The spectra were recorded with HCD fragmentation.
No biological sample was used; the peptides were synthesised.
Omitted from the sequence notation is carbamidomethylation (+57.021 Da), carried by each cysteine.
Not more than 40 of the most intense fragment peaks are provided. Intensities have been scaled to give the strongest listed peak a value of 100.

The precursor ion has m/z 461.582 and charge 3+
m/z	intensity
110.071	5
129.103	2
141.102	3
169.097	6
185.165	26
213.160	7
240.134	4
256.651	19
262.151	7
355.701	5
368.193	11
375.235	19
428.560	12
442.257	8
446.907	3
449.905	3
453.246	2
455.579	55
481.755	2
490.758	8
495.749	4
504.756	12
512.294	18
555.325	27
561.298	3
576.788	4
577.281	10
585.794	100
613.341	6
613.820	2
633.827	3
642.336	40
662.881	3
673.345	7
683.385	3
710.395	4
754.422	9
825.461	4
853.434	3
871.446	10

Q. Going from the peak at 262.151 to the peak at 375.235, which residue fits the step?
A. Here the gap is 113.084, a match for leucine or isoleucine (L/I) with its residue mass of 113.084.

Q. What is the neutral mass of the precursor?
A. Result 1381.724 Da; calc: (m/z − 1.00728) × 3.

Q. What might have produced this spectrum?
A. VIGRCSPTHISR
Estimated confidence: 99%

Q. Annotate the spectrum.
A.
110.071 imm. H
185.165 a2
213.160 b2
256.651 y4++
262.151 y2
355.701 y6++
375.235 y3
428.560 y11+++
455.579 precursor-H2O+++
495.749 b9-H2O++
504.756 b9++
512.294 y4
561.298 b10++
576.788 y10-H2O++
577.281 y10-NH3++
585.794 y10++
613.341 y5
633.827 y11-NH3++
642.336 y11++
673.345 b6
710.395 y6
853.434 b8-H2O
871.446 b8